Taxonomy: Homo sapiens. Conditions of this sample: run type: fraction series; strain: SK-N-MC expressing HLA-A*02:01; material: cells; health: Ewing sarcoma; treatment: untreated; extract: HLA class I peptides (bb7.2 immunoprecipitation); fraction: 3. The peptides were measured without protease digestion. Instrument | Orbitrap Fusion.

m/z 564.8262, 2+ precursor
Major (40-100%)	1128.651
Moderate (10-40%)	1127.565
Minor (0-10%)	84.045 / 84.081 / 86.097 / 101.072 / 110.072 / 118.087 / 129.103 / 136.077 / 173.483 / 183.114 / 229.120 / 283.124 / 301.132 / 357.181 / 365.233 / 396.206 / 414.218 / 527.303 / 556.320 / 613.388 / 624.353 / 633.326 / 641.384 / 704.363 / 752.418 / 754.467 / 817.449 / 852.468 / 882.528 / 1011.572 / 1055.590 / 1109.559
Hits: {"KVHYILQEV": 0.99}
Mass error: +3.5 ppm
Explained intensity: 74%
From protein: AP-3 complex subunit sigma-2 (AP3S2, P59780)
Ions assigned:
- 84.045: immonium E-H2O
- 84.081: immonium K-NH3
- 86.097: immonium L/I
- 101.072: immonium Q
- 110.072: immonium H
- 118.087: y1
- 136.077: immonium Y
- 229.120: y2-H2O
- 357.181: y3-H2O
- 365.233: b3
- 414.218: int(HYI)
- 527.303: int(HYIL)
- 556.320: precursor-NH3++
- 613.388: a5
- 624.353: b5-NH3
- 641.384: b5
- 754.467: b6
- 882.528: b7
- 1011.572: b8
- 1128.651: precursor